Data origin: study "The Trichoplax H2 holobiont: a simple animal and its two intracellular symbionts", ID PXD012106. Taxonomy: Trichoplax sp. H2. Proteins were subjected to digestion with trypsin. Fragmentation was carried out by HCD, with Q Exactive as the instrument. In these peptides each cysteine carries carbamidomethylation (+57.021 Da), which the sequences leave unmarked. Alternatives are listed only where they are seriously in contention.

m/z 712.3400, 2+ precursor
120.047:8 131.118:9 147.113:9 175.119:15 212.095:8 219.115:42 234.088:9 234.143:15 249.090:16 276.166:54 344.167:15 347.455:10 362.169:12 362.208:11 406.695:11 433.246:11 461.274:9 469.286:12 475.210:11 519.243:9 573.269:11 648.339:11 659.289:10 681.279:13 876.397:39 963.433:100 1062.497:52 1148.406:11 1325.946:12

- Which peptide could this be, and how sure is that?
  ITM(+15.99)VSGGDGEVGASK 0.99

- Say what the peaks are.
  m/z 147.113: y1
m/z 234.143: y2
m/z 362.208: y4
m/z 461.274: y5
m/z 876.397: y10
m/z 963.433: y11
m/z 362.169: b3
m/z 1062.497: b11
m/z 344.167: b3-H2O
m/z 249.090: internal TM(+15.99)

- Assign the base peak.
  m/z 963.433 is labelled y11, which refers to the last 11 residues (SGGDGEVGASK), charge 1+.

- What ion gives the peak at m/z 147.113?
  The peak at m/z 147.113 is y1: the last residue (K), charge 1+.

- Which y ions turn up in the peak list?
  y1, y2, y4, y5, y10 and y11.

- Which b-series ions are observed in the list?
  b3 and b11.